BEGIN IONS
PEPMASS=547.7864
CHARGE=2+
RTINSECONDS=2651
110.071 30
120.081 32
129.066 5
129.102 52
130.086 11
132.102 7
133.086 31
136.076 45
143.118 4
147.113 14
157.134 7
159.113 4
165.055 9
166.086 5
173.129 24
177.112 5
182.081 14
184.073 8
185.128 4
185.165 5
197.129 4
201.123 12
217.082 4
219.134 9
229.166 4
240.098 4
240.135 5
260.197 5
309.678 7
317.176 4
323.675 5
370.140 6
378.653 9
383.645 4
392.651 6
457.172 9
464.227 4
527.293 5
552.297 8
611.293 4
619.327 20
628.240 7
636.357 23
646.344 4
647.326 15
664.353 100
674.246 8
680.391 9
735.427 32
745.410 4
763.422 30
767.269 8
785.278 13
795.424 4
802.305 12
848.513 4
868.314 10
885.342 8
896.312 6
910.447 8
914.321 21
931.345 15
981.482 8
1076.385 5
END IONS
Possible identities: {"LADDKMVRF": "very likely"}
PTMs: none; Elemental formula: C48H79N13O14S; Share of listed intensity explained: 11%; Cleavages seen: 6 of 8; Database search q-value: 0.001; Protein's organism: Homo sapiens; Order not shown by the fragments: M6-R8
Labelled peaks: 120.081 F immonium | 157.134 a2 | 166.086 y1 | 185.128 b2 | 552.297 y4 | 680.391 y5 | 795.424 y6 | 910.447 y7 | 981.482 y8

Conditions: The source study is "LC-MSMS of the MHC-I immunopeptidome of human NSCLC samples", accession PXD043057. Species sampled: Homo sapiens. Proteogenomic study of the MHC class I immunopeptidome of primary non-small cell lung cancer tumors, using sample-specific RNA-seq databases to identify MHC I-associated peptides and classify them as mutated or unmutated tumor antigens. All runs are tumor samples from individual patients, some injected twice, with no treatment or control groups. Experimental condition: material: lung tumor tissue; clinical group: non-small cell lung carcinoma; extract: MHC class I immunoprecipitation (W6/32), eluted peptides. Digestion enzyme: none used. Run on orbitrap.